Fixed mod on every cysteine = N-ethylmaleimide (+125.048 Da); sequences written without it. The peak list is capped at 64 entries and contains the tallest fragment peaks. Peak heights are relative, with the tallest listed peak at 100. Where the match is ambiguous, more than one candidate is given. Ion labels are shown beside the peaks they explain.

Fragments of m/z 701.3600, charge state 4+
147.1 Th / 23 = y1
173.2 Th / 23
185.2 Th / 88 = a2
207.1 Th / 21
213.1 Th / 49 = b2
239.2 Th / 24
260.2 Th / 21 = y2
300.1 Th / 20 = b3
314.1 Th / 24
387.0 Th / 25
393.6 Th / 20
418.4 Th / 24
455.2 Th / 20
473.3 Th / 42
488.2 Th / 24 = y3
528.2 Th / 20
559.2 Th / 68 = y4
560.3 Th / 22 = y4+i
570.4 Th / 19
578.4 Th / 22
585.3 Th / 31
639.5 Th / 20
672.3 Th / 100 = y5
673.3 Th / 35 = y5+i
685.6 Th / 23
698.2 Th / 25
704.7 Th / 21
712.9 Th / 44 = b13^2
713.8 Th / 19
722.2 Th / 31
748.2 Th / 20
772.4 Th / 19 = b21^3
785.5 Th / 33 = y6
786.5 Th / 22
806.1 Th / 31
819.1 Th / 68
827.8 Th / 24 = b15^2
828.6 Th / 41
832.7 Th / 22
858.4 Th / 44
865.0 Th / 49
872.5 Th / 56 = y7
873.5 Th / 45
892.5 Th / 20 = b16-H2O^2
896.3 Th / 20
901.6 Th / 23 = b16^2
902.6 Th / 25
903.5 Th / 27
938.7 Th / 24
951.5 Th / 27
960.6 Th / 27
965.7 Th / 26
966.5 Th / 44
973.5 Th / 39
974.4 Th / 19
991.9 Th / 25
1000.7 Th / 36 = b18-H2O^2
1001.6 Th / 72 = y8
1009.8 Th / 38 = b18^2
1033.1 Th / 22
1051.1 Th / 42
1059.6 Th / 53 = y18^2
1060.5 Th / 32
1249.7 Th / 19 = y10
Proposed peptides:
1. VLSFTHPISFHSAETFESLLACLK: 99%
Mods: only the fixed ones | Elemental formula: C130H196N30O37S | Precursor error: +0.4 ppm | Bonds covered: 14 of 23 | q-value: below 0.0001 | Order not fixed by the main ion series: V1-L2, F4-H6, P7-A13

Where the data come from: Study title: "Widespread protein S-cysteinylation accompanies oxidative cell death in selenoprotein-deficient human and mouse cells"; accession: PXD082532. Species in the dataset: Homo sapiens and Mus musculus. In situ TCA precipitation, lysis with NEM thiol blocking, acetone re-precipitation, in-gel trypsin digestion; C18 nanoLC 130-min gradient, Orbitrap Fusion Lumos with FAIMS (-40/-55/-70 V), DDA with HCD and ion-trap MS2. Enzymatic digestion was performed using trypsin. Instrument and fragmentation method: Orbitrap Fusion Lumos, HCD. Expect fragment mass errors of up to 0.5 m/z.